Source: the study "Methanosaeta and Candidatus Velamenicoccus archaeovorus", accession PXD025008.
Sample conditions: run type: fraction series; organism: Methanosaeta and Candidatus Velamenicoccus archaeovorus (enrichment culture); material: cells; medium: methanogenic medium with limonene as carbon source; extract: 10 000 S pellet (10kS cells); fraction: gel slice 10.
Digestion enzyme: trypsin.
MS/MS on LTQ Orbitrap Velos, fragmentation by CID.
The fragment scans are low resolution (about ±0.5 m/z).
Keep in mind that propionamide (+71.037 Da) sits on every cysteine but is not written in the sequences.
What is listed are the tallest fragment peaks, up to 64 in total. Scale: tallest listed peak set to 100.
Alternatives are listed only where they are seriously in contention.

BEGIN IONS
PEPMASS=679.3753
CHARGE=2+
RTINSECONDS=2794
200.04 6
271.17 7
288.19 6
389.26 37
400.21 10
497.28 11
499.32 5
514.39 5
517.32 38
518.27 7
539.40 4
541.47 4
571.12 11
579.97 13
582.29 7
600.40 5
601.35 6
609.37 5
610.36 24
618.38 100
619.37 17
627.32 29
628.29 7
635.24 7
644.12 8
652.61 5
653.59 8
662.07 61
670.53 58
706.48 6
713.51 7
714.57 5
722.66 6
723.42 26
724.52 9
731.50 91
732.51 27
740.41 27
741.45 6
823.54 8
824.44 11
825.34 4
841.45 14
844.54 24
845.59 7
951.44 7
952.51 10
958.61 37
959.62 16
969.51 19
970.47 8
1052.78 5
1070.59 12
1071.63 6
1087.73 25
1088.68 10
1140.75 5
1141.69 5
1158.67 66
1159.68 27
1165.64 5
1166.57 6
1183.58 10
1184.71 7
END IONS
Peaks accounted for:
200.04	b2
288.19	y2
389.26	y3
400.21	b4
497.28	b5-NH3
499.32	y4-H2O
514.39	b5
517.32	y4
518.27	y4 isotope
579.97	y10++
600.40	y5-H2O
601.35	y5-NH3
609.37	b6-H2O
610.36	b6-NH3
618.38	y5
619.37	y5 isotope
627.32	b6
628.29	b6 isotope
644.12	y11++
670.53	parent-H2O++
713.51	y6-H2O
723.42	b7-NH3
724.52	b7-NH3 isotope
731.50	y6
732.51	y6 isotope
740.41	b7
741.45	b7 isotope
823.54	b8-H2O
824.44	b8-NH3
825.34	b8-NH3 isotope
841.45	b8
844.54	y7
845.59	y7 isotope
951.44	b9-H2O
952.51	b9-NH3
958.61	y8
959.62	y8 isotope
969.51	b9
970.47	b9 isotope
1070.59	b10
1071.63	b10 isotope
1087.73	y9
1088.68	y9 isotope
1140.75	y10-H2O
1158.67	y10
1159.68	y10 isotope
1165.64	b11-H2O
1166.57	b11-NH3
1183.58	b11
1184.71	b11 isotope
Peptide: AQAENLLTQTLR (confidence 99%)
PTMs: none
Molecular formula: C57H100N18O20
Monoisotopic mass: 1356.7361 Da
Precursor mass error: -0.1 ppm
Matched intensity: 87%
Cleavages seen: 11 of 11
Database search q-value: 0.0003
Precursor neutral mass: 1356.736 Da
Order not fixed by the main ion series: none